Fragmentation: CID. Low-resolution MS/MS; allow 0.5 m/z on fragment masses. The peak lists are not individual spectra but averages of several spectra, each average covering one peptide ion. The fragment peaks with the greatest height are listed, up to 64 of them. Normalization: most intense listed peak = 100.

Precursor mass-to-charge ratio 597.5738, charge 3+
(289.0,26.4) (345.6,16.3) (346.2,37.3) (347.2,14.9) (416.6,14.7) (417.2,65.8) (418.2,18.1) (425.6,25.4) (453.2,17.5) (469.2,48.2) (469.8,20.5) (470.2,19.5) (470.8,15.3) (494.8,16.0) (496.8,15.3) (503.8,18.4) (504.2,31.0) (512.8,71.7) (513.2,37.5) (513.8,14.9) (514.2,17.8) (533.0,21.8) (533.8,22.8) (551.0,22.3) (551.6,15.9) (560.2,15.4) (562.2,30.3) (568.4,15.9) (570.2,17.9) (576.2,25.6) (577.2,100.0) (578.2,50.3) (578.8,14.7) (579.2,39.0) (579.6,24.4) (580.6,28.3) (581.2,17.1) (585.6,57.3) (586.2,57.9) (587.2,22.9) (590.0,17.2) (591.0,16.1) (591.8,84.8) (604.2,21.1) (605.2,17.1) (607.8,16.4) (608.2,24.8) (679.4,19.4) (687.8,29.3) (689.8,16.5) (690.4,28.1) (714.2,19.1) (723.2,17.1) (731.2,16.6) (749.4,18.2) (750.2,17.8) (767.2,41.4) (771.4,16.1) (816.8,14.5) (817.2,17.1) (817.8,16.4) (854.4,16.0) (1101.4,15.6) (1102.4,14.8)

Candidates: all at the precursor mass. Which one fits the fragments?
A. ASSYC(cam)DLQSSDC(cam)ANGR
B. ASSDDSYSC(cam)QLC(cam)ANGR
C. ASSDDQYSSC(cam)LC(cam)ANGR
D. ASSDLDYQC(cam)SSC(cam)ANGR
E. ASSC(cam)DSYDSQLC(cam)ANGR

C

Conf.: almost certain
Interpreted peaks: y5 577.2 | p-H2O 3+ 591.8 | y9 2+ 512.8 | y4 417.2 | b6-H2O 586.2 | y5 isotope 578.2 | y8 2+ 469.2 | b7 767.2 | y3 346.2 | b12 2+ 687.8 | y6 690.4 | a6 576.2 | b11 2+ 608.2 | b6 604.2 | b13-H2O 2+ 714.2 | y4 isotope 418.2 | b13 2+ 723.2 | b14-H2O 2+ 771.4 | b10 1101.4 | y5-NH3 560.2 | y14 2+ 816.8